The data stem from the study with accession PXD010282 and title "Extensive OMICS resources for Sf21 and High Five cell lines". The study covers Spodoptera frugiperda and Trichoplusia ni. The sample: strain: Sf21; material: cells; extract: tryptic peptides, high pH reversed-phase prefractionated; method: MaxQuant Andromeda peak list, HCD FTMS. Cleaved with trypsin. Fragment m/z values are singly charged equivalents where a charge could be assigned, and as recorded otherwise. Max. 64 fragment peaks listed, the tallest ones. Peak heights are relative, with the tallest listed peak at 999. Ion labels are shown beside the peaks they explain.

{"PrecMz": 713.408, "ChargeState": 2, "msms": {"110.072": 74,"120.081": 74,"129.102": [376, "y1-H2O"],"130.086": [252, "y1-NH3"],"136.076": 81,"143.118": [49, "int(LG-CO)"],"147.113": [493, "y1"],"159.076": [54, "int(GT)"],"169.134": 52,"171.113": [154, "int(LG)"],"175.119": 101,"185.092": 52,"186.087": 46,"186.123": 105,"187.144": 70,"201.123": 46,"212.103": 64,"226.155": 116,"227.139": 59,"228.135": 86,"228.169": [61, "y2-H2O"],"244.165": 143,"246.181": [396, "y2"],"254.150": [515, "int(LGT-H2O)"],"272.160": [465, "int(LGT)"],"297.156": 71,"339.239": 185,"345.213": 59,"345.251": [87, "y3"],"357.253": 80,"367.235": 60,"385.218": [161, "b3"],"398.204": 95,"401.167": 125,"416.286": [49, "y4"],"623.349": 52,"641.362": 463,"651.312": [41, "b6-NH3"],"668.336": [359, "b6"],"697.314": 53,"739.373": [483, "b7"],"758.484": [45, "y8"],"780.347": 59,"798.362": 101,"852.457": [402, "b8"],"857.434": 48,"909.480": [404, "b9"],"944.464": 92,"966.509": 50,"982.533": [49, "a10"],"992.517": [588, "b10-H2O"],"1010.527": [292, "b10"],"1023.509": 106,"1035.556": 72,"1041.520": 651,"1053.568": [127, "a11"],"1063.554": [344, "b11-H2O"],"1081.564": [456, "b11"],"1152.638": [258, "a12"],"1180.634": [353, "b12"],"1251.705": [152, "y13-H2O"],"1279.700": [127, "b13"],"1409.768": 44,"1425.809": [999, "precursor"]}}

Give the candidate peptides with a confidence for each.
RVEPADALGTAVVK [confident, 99%]